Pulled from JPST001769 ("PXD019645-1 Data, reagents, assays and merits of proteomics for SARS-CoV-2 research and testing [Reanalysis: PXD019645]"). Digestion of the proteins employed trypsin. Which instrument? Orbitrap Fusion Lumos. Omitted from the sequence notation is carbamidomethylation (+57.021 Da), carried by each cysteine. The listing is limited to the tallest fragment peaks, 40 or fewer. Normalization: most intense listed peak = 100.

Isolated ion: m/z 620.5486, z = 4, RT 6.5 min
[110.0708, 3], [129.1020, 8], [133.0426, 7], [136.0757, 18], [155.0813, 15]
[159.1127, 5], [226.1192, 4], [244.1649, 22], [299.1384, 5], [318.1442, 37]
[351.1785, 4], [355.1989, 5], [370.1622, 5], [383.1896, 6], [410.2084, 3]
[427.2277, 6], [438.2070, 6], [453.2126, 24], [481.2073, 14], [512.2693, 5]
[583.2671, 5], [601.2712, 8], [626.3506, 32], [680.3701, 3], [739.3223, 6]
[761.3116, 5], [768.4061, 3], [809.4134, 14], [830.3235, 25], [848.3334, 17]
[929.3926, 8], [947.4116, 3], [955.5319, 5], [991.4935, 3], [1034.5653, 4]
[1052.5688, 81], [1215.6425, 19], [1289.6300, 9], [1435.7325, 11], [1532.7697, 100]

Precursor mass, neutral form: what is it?
2478.165 Da = 4 × (m/z − 1.00728).

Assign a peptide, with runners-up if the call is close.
{"VNHSYCSVPGYYPSNKPGVEPK": "99%"}

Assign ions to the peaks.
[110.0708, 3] imm. H, [129.1020, 8] y1-H2O, [133.0426, 7] imm. C(cam), [136.0757, 18] imm. Y, [155.0813, 15] PG internal
[159.1127, 5] ?, [226.1192, 4] ?, [244.1649, 22] y2, [299.1384, 5] ?, [318.1442, 37] PGY internal
[351.1785, 4] b3, [355.1989, 5] y3-H2O, [370.1622, 5] ?, [383.1896, 6] PGVE internal, [410.2084, 3] ?
[427.2277, 6] PSNK internal, [438.2070, 6] b4, [453.2126, 24] ?, [481.2073, 14] PGYY internal, [512.2693, 5] y5-NH3
[583.2671, 5] b5-H2O, [601.2712, 8] b5, [626.3506, 32] y6, [680.3701, 3] ?, [739.3223, 6] ?
[761.3116, 5] b6, [768.4061, 3] ?, [809.4134, 14] ?, [830.3235, 25] b7-H2O, [848.3334, 17] b7
[929.3926, 8] b8-H2O, [947.4116, 3] b8, [955.5319, 5] y9, [991.4935, 3] ?, [1034.5653, 4] y10-H2O
[1052.5688, 81] y10, [1215.6425, 19] y11, [1289.6300, 9] ?, [1435.7325, 11] y13, [1532.7697, 100] y14

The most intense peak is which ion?
Identity of m/z 1532.7697: y14 - the last 14 residues (PGYYPSNKPGVEPK), charge 1+.

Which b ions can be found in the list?
b3, b4, b5, b6, b7 and b8.

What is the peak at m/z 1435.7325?
The identity of the m/z 1435.7325 peak is y13: the last 13 residues (GYYPSNKPGVEPK), charge 1+.

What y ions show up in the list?
y2, y6, y9, y10, y11, y13 and y14.